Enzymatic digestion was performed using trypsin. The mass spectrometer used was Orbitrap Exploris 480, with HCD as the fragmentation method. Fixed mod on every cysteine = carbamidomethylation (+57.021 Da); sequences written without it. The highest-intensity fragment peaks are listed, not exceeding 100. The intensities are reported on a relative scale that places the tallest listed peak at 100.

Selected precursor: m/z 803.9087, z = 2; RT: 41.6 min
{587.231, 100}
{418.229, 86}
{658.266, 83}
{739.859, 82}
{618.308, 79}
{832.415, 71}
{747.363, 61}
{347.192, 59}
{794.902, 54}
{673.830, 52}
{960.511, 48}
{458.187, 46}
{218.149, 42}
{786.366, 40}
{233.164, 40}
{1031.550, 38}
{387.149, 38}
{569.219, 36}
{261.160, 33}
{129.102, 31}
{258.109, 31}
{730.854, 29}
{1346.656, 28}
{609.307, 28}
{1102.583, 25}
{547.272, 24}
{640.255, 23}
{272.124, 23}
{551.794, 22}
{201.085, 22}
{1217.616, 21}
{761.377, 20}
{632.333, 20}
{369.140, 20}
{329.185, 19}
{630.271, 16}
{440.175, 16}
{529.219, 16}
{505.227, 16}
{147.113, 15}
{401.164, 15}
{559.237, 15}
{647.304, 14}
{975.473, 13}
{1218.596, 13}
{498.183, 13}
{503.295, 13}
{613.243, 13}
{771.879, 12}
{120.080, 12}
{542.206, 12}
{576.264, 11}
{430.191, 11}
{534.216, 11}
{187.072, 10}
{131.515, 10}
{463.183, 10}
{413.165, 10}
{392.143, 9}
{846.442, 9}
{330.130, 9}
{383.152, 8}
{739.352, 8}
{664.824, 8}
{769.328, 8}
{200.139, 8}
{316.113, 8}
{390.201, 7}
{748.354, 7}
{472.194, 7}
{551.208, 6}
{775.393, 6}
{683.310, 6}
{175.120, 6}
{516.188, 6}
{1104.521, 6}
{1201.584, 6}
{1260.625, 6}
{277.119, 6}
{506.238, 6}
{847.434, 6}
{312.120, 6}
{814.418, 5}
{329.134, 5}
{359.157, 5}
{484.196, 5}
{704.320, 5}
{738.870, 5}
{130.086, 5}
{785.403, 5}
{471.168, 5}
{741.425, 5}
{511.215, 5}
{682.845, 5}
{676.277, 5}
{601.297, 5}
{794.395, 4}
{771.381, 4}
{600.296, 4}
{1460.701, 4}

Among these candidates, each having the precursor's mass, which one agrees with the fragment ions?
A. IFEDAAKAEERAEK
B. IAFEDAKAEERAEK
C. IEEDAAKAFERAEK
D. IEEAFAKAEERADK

A

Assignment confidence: secure, 98%
Annotated peaks: immonium F at 120.08 | y1-H2O at 129.10 | y1-NH3 at 130.09 | y1 at 147.11 | internal DA at 187.07 | internal AK at 200.14 | internal AE at 201.09 | a2 at 233.16 | internal DAA at 258.11 | b2 at 261.16 | internal FE at 277.12 | internal AEE-H2O at 312.12 | internal EDA at 316.11 | y3-H2O at 329.19 | internal AEE at 330.13 | y3 at 347.19 | internal EDAA at 387.15 | b3 at 390.20 | internal FED at 392.14 | internal FEDA at 463.18 | y4 at 503.30 | b4 at 505.23 | y10^2 at 551.79 | b5 at 576.26 | y11-H2O^2 at 600.30 | y11^2 at 609.31 | y5 at 632.33 | b6 at 647.30 | y12-H2O^2 at 664.82 | y12^2 at 673.83 | b13^2 at 730.85 | y13^2 at 747.36 | y6 at 761.38 | b7 at 775.39 | precursor-H2O^2 at 794.90 | y7 at 832.42 | b8 at 846.44 | y8 at 960.51 | b9 at 975.47 | y9 at 1031.55 | y10 at 1102.58 | b10 at 1104.52 | y11 at 1217.62 | b11 at 1260.63 | y12 at 1346.66 | b13 at 1460.70